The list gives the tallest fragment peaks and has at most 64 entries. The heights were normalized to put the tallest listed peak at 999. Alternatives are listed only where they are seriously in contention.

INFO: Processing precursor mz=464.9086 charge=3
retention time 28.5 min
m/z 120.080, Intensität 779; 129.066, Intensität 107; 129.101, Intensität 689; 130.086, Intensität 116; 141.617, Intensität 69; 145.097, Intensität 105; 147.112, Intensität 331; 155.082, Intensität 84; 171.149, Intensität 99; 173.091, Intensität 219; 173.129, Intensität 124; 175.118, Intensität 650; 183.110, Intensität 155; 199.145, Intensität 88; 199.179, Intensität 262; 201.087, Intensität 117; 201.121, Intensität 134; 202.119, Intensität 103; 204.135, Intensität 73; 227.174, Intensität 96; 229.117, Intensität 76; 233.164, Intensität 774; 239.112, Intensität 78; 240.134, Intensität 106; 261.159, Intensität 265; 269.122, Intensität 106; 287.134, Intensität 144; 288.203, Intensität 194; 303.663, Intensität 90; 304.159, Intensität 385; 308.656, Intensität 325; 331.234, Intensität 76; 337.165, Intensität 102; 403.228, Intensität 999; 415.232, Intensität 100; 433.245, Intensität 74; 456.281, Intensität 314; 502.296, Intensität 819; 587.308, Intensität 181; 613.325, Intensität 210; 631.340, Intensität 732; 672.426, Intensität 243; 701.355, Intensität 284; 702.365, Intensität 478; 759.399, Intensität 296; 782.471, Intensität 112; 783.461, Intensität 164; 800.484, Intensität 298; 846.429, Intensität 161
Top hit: FIATNSGAEVVER
Probability: 99%
Could also be: -
Mods: none; Formula: C60H97N17O21; Monoisotopic mass: 1391.7045 Da; Share of listed intensity explained: 64%; Cleavages seen: 10 of 12; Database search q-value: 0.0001; Protein's organism: Caenorhabditis elegans; Residues whose order the peaks leave open: F1-I2, A3-T4
Matched peaks:
ion	m/z
F immonium	120.080
int. GA	129.066
int. AT-CO	145.097
int. AT-H2O	155.082
int. VV-CO	171.149
int. AT	173.091
y1	175.118
int. VV	199.145
int. AE	201.087
int. EV-CO	201.121
y3++	202.119
int. EV	229.117
a2	233.164
b2	261.159
y2-NH3	287.134
y2	304.159
y3	403.228
b4-H2O	415.232
b4	433.245
y4	502.296
y5-H2O	613.325
y5	631.340
y6	702.365
y7	759.399
y8	846.429

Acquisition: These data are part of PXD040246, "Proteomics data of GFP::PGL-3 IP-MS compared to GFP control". The sample derives from Caenorhabditis elegans. Recorded for this sample: material: embryos; treatment: heat stress (26 °C); extract: GFP-Trap immunoprecipitation. Protein cleavage by trypsin. Instrument: Orbitrap Exploris 480, HCD.